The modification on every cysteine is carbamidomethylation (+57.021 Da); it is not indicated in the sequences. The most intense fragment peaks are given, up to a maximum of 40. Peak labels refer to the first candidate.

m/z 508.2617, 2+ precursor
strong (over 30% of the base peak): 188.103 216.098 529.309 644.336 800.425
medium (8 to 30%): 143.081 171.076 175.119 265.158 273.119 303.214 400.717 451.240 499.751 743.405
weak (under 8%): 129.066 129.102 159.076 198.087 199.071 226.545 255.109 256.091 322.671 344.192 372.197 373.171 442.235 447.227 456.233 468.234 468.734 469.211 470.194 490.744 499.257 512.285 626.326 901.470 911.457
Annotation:
529.309	y4
800.425	y7
216.098	b2
188.103	a2
644.336	y5
303.214	y2
451.240	y8(2+)
175.119	y1
400.717	y7(2+)
499.751	parent-17(2+)
273.119	b3
743.405	y6
265.158	y4(2+)
499.257	parent-18(2+)
255.109	b3-18
198.087	b2-18
322.671	y5(2+)
901.470	y8
626.326	y5-18
512.285	y4-17
373.171	internal-TGVD
199.071	b2-17
159.076	internal-TG
256.091	b3-17
442.235	y8-18(2+)
Match: NTGVDPEKR
Chance of being right: 99%
Modified residues: none
Theoretical neutral mass: 1014.5094 Da
Precursor mass error: -0.6 ppm
Explained intensity: 82%
Cleavages seen: 7 of 8
Protein match: Small ribosomal subunit protein uS13 (rpsM, H9UD72)
Residues: 36-44
Residues the ladder does not order: P6-E7

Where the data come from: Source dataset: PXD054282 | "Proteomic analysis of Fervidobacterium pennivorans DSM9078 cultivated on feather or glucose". Material from Fervidobacterium pennivorans DSM 9078 was analysed. Experimental condition: strain: DSM 9078; genome: CP003260. For digestion, trypsin was used. Run on Orbitrap Exploris 480.